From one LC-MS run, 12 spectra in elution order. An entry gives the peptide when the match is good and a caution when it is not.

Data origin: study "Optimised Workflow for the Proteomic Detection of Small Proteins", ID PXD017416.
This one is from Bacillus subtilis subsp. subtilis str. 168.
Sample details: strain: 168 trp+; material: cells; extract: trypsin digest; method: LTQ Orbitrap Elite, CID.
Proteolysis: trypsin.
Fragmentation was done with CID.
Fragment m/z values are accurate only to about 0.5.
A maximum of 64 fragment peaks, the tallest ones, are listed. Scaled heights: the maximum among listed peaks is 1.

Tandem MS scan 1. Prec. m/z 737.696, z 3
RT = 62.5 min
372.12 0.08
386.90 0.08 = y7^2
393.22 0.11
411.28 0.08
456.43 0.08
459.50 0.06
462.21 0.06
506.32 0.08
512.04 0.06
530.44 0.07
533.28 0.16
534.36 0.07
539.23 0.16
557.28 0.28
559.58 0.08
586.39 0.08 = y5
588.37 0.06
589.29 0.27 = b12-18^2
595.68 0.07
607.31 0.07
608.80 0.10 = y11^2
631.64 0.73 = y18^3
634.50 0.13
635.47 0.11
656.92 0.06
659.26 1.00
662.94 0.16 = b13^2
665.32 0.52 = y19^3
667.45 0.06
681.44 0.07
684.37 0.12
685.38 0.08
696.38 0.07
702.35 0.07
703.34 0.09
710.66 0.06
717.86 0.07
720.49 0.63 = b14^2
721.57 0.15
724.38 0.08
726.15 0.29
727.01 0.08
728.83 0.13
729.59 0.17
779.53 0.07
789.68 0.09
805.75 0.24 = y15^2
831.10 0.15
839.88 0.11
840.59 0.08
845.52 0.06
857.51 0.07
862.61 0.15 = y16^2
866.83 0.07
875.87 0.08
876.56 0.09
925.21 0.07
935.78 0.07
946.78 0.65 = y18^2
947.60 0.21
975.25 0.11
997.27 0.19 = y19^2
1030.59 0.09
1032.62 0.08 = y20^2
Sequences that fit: {"FATPANPAPQLSEN[Deamidated]GEPGKER": 0.65}

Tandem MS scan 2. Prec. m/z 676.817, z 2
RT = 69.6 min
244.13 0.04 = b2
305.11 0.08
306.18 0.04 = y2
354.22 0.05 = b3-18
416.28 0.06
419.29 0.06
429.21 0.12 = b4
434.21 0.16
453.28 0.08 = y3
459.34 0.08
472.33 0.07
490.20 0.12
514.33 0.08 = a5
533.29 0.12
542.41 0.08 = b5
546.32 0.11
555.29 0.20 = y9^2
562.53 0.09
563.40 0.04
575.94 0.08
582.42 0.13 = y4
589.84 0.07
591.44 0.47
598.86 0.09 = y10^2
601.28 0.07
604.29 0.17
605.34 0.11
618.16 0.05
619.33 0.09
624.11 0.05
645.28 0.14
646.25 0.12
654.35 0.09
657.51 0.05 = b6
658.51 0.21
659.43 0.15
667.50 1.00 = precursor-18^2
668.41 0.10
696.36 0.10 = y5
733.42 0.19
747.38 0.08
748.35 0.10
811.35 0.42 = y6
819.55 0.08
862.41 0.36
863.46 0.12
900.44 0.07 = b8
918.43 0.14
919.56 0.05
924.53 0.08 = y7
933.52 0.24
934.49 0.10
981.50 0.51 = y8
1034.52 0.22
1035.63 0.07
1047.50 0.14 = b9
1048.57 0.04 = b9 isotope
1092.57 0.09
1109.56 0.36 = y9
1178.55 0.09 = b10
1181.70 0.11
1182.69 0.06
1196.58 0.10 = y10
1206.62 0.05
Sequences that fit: {"[Carbamidomethyl]-VSQGIDNEFMR": 0.85}
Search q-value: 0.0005 | Protein's organism: Bacillus subtilis

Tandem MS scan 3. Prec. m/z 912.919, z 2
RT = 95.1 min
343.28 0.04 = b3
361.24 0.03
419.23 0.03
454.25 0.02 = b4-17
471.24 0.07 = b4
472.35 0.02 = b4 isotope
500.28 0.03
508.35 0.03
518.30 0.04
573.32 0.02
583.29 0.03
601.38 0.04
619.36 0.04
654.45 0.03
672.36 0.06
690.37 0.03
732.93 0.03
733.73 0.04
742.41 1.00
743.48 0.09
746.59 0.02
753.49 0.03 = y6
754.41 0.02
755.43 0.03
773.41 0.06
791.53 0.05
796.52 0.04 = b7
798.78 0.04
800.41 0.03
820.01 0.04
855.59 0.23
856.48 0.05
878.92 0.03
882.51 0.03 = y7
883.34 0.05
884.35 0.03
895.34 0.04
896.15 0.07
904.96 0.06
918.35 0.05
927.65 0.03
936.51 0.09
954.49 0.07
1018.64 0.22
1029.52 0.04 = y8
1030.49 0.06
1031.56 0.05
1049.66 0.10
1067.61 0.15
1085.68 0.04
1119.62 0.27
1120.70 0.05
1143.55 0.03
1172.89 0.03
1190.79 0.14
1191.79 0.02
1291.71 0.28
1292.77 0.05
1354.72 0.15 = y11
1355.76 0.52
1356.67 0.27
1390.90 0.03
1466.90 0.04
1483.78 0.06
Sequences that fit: {"[Carbamidomethyl]-GDIQPDLFENEYEAK": 0.35}

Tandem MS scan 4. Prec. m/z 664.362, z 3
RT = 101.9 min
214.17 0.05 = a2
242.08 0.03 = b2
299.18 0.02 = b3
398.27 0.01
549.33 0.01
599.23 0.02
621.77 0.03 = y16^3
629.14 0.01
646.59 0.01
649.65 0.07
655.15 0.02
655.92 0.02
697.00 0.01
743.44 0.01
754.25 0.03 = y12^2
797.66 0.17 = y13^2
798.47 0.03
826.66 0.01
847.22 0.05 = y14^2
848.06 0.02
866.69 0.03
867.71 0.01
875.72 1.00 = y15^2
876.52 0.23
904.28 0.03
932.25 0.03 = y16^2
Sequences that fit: {"[Carbamidomethyl]-AIGVSNFQVHHLEELLK": 0.35}

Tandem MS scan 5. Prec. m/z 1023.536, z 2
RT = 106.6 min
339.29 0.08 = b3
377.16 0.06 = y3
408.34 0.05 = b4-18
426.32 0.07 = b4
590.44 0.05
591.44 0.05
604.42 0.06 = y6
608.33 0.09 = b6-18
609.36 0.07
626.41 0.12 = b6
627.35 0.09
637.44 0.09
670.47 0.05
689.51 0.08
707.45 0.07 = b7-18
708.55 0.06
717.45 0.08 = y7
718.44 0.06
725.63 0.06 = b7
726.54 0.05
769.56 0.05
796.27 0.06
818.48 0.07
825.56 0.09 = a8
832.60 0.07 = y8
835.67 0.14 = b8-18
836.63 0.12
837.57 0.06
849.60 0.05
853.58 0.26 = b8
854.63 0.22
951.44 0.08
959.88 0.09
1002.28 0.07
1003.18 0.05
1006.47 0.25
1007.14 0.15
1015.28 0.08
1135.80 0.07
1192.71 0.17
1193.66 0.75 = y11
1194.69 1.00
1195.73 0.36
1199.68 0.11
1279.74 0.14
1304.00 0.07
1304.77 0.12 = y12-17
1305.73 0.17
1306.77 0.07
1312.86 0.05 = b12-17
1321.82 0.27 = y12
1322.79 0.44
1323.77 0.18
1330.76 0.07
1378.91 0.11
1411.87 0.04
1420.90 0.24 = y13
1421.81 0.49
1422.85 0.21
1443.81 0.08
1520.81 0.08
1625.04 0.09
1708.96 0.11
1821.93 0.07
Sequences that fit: {"PQLSTVVQPTYDIGAVAMR": 0.99}
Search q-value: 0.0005 | Protein's organism: Bacillus subtilis

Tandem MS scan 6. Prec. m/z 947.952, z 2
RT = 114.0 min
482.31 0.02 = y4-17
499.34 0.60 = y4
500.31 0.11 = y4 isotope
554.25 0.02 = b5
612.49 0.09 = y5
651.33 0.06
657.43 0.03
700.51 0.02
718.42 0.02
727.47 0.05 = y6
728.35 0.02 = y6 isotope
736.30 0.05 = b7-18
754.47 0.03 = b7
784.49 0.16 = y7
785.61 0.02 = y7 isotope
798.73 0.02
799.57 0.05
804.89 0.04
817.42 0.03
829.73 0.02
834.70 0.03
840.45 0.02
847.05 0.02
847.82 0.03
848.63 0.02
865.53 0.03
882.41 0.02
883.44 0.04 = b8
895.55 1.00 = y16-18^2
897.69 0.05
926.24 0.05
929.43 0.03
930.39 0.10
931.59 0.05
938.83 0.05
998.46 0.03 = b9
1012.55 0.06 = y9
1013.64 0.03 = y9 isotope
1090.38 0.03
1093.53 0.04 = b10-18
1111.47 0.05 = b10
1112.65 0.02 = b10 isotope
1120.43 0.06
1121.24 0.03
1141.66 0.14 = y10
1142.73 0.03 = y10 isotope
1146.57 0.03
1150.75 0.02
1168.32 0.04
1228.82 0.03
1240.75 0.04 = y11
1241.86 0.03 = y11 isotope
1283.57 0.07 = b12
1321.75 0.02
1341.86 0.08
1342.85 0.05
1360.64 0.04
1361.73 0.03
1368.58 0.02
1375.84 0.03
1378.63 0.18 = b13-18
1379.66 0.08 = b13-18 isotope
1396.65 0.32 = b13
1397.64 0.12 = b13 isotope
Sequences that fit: {"SDMGYTVEDLGDIPINR": 0.90}
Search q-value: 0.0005 | Protein's organism: Bacillus subtilis

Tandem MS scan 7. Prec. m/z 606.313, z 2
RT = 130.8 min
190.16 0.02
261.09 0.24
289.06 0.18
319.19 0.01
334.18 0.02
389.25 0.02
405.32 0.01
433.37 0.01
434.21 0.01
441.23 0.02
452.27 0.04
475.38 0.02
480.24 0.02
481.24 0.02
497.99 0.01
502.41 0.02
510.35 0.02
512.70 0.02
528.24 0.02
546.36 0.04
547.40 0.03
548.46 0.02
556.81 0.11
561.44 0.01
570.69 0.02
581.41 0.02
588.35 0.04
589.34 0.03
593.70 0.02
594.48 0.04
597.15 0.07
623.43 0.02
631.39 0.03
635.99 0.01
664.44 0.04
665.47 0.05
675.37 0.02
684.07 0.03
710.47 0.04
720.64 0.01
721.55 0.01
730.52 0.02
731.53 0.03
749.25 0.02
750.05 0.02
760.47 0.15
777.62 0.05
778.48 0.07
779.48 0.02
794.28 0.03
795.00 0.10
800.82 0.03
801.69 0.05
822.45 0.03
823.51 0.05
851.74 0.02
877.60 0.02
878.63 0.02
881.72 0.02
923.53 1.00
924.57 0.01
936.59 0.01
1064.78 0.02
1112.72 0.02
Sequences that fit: not identified

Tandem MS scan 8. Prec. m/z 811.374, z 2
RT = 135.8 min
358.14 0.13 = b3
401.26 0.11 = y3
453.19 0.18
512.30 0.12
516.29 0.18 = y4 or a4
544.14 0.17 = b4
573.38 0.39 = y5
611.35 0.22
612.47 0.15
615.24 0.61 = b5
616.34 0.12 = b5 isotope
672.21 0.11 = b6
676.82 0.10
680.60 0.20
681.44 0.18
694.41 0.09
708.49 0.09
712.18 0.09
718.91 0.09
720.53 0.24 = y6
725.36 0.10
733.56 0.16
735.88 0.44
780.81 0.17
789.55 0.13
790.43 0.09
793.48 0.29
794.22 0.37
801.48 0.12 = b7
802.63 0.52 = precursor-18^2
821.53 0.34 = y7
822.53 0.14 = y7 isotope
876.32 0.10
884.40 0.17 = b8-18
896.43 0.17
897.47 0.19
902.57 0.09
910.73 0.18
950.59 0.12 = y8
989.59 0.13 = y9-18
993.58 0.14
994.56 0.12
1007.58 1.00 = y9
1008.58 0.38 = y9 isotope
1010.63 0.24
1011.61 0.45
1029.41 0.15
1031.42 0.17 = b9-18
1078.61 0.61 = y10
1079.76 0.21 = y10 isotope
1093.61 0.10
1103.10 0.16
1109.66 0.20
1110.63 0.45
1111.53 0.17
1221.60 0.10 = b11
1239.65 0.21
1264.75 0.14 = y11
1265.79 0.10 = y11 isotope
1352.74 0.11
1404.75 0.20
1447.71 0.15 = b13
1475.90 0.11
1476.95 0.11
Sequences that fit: {"[Delta:H(2)C(2)]-NGC[Carbamidomethyl]WAGETFGDLLR": 0.90}
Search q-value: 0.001 | Protein's organism: Bacillus subtilis

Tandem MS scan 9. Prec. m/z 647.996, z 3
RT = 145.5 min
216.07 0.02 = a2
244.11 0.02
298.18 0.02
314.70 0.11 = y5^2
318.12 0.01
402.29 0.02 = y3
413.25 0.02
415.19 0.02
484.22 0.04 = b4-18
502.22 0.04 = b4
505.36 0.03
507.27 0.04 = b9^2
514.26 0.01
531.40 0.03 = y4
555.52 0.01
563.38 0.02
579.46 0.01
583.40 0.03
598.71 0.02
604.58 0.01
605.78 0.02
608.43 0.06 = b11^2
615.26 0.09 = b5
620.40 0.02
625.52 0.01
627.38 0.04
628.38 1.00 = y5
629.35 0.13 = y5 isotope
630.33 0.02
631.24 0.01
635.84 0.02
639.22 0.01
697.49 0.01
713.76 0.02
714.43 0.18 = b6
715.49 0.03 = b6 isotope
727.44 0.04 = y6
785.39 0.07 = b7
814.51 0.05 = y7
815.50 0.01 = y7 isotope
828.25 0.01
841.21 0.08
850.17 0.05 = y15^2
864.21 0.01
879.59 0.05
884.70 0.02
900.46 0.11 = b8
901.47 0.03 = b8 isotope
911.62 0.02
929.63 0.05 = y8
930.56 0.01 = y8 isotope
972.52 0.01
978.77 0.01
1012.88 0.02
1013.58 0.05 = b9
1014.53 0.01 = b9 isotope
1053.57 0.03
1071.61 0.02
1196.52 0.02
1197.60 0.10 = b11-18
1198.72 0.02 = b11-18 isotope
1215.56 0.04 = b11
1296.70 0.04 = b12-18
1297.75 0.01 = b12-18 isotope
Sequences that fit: {"[Carbamidomethyl]-SVEELVADLDSVPENIR": 0.65}

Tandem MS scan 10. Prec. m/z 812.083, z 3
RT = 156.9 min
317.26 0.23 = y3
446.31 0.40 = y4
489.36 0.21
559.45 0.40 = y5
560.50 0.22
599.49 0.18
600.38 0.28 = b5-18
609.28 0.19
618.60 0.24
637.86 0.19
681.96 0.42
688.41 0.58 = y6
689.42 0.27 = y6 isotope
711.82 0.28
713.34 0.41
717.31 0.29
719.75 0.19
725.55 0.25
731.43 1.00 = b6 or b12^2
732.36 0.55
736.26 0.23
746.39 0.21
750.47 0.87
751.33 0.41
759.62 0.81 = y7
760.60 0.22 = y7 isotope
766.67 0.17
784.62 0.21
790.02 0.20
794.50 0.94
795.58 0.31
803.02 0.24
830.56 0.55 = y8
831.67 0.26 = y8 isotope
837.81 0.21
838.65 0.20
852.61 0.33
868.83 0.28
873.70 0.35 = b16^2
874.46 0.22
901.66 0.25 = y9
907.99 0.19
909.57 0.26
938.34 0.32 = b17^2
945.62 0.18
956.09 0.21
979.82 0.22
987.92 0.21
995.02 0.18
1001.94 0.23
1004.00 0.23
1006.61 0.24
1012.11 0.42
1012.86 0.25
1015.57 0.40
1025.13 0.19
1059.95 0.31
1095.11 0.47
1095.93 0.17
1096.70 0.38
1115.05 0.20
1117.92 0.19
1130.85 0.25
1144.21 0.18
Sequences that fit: {"ELPDYLPLMLEFAAAAEIEAAR picked at isotope +1": 0.99}
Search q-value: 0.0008 | Protein's organism: Bacillus subtilis

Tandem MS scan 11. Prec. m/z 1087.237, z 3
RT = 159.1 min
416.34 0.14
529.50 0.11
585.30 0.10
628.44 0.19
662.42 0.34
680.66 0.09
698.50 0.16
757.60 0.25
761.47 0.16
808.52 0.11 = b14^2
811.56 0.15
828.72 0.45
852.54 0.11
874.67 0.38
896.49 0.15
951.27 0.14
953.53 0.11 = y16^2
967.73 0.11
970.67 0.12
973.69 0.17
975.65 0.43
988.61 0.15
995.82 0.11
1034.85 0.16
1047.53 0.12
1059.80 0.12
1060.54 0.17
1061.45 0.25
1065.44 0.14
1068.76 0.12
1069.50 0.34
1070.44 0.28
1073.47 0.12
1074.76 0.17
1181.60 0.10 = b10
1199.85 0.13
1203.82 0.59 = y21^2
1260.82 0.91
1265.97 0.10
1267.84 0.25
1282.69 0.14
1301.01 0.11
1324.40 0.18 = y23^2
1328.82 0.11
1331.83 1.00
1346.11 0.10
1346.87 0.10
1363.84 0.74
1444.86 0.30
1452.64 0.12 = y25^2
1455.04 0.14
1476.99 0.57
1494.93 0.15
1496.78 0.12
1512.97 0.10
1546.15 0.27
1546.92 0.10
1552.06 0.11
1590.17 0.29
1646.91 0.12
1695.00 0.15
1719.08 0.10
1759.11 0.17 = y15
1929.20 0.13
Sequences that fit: {"QLIEQLKEQAATFDPDIVLNQRVTGFER picked at isotope +1": 0.60, "Q[Deamidated]LIEQLKEQAATFDPDIVLNQRVTGFER": 0.10, "QLIEQ[Deamidated]LKEQAATFDPDIVLNQRVTGFER": 0.05}
The extra dalton could be deamidation or an isotope peak.

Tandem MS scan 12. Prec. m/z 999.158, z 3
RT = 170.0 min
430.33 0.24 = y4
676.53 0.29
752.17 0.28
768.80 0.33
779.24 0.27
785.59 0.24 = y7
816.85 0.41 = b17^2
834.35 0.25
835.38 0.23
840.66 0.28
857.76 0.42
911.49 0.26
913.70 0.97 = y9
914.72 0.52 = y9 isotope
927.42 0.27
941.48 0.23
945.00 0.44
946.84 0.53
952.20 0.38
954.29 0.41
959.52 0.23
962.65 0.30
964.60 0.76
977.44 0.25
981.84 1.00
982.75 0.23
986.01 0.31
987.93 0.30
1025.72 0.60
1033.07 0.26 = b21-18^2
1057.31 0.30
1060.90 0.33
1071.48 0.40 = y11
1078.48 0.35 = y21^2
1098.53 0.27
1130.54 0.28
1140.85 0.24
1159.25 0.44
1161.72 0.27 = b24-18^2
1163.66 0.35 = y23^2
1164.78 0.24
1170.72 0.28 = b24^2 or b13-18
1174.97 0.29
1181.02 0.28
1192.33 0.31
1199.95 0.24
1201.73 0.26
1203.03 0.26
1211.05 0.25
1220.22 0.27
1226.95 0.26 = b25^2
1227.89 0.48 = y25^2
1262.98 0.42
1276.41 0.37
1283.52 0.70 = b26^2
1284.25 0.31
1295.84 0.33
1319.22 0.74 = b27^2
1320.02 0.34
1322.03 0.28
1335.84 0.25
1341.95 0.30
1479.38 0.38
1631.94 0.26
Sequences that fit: {"VLVETGAGLGSGFEN[Deamidated]EAYESAGAEIIADPK": 0.35, "VLVETGAGLGSGFENEAYESAGAEIIADPK picked at isotope +1": 0.10}
The extra dalton could be deamidation or an isotope peak.